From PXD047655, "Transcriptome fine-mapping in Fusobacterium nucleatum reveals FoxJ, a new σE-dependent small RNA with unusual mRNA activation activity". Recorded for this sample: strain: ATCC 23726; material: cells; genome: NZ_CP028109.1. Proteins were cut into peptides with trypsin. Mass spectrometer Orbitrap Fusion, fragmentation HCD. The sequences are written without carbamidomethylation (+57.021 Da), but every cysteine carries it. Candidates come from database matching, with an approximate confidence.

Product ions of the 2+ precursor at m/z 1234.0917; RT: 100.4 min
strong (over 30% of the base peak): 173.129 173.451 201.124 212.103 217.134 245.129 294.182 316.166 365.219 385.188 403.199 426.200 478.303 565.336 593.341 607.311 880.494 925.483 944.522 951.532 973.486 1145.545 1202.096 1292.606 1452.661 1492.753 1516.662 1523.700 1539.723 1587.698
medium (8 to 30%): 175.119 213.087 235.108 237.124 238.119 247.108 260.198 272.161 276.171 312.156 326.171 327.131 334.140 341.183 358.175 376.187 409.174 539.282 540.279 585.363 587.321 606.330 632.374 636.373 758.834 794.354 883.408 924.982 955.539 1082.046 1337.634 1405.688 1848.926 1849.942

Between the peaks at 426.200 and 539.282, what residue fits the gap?
Spacing 113.082 -> leucine or isoleucine (L/I), residue mass 113.084.

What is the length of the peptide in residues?
It contains 22 residues.

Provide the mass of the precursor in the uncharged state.
From (m/z − 1.00728) × 2 we get 2466.169 Da.

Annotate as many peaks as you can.
294.182 y(2), 365.219 y(3), 478.303 y(4), 565.336 y(5), 636.373 y(6), 880.494 y(8), 951.532 y(9), 212.103 b(2), 327.131 b(3), 426.200 b(4), 539.282 b(5), 1516.662 b(13), 758.834 b(13) 2+, 1587.698 b(14), 794.354 b(14) 2+, 276.171 y(2)-H2O, 409.174 b(4)-NH3, 1337.634 b(12)-CH4SO, 1452.661 b(13)-CH4SO, 1523.700 b(14)-CH4SO, 1202.096 precursor-CH4SO 2+, 272.161 internal-ASL, 312.156 internal-PDV, 316.166 internal-APF, 403.199 internal-PFAS, 587.321 internal-PFASLA

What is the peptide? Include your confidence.
1) NPDVLIDREM[Oxidation]SDDAPFASLAFK (very high)

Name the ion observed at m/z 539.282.
It is b(5) at m/z 539.282: the first 5 residues (NPDVL), charge 1+.

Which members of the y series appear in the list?
y2, y3, y4, y5, y6, y8 and y9.

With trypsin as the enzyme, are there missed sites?
1, C-terminal to R8.

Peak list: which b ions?
b2, b3, b4, b5, b13 and b14.